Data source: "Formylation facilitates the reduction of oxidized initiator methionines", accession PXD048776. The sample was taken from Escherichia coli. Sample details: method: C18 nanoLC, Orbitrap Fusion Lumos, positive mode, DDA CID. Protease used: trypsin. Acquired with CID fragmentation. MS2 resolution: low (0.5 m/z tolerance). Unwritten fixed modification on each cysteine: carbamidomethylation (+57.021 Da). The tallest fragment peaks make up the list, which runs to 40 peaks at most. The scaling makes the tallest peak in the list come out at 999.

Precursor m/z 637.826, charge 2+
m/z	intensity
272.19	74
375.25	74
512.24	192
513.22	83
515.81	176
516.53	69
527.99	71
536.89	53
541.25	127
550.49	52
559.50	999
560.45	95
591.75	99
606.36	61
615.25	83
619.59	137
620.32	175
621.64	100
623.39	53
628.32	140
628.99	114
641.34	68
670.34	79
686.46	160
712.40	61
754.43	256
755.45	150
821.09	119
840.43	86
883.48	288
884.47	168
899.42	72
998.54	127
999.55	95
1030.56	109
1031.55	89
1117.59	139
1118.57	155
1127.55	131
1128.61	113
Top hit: GVSFEIEHVEK via the M+1 peak
Estimated confidence: probable
Close rivals: none close
Modified residues: none
Molecular formula: C57H88N14O19
Theoretical neutral mass: 1272.6350 Da
Bonds covered: 9 of 10
Marked peaks: 375.25: y3; 512.24: y4; 641.34: y5; 754.43: y6; 883.48: y7; 1030.56: y8; 515.81: y8^2; 1117.59: y9; 559.50: y9^2; 899.42: b8; 998.54: b9; 1127.55: b10; 623.39: y5-18; 550.49: y9-18^2; 615.25: b6-18; 628.32: p-18^2; 513.22: y4 isotope; 755.45: y6 isotope; 884.47: y7 isotope; 999.55: b9 isotope; 1031.55: y8 isotope; 1128.61: b10 isotope